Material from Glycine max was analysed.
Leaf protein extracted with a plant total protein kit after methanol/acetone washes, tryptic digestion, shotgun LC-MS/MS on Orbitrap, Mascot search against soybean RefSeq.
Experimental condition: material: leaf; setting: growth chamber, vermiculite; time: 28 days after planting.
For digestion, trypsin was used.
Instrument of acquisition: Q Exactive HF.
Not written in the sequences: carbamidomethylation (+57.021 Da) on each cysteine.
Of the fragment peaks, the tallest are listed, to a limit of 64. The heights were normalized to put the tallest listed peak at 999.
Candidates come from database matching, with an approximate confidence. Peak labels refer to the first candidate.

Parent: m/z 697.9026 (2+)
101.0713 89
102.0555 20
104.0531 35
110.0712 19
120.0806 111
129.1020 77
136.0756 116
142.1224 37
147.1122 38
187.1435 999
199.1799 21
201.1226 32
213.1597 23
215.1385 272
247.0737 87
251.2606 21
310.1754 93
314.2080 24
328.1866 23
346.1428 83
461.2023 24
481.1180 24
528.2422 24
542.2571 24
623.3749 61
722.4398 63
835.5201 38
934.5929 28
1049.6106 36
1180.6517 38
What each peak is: 147.1122 y1 +K, 310.1754 y2 +Y, 623.3749 y5 +SLI, 722.4398 y6 +V, 835.5201 y7 +L, 934.5929 y8 +V, 1049.6106 y9 +D, 1180.6517 y10 +M, 215.1385 b2 +TI, 461.2023 b4 +MD, 129.1020 y1-H2O, 542.2571 b5-H2O, 187.1435 a2, 201.1226 int. SL, 213.1597 int. VL, 247.0737 int. MD, 314.2080 int. SLI, 328.1866 int. DVL, 346.1428 int. MDV, 104.0531 immonium M, 136.0756 immonium Y
Match: TIMDVLVSLIYK
Estimated probability: 0.99
Also possible: none found
Chemical formula: C65H111N13O18S
Calculated mass: 1393.7891 Da
Precursor mass error: +1.1 ppm
Share of listed intensity explained: 86%
Bond coverage: 8 of 11
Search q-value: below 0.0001
Protein: Eukaryotic translation initiation factor 3 subunit C (LOC100805203, I1JQD9)
Residues: 490-501
Neutral mass: 1393.791 Da
Order not fixed by the main ion series: T1-I2, S8-I10